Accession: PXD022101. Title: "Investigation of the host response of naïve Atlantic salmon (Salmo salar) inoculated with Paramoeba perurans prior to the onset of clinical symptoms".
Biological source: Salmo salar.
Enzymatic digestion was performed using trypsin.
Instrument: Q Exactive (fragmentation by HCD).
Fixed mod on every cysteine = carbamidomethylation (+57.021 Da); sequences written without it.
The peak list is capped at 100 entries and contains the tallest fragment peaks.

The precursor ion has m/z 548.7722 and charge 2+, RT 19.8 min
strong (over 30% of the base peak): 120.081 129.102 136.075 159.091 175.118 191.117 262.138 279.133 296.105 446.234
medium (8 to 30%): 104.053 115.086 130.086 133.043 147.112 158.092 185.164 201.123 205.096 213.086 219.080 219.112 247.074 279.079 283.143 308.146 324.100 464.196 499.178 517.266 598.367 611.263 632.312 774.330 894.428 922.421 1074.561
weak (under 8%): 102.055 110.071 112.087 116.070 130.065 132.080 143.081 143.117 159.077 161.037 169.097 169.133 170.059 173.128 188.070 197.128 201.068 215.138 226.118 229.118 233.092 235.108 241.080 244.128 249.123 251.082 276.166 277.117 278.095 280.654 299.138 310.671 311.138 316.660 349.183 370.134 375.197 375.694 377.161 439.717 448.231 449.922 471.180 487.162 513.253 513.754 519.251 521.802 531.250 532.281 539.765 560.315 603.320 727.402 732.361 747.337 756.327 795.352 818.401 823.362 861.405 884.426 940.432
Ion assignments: 175.118: y(1) | 598.367: y(6) | 727.402: y(7) | 439.717: y(8)++ | 513.253: y(9)++ | 219.112: b(2) | 370.134: b(3) | 499.178: b(4) | 823.362: b(8) | 922.421: b(9) | 158.092: y(1)-NH3 | 861.405: y(8)-NH3 | 191.117: a(2) | 471.180: a(4) | 894.428: a(9) | 539.765: parent-H2O++ | 226.118: internal AGP | 102.055: E immonium | 112.087: R-NH3 immonium | 120.081: F immonium | 513.754: y(9)++ isotope
Candidate: AFEEAGPVVR + a sodium ion in place of a proton (+21.982 Da) (site open) (90%)
Measured neutral mass: 1095.530 Da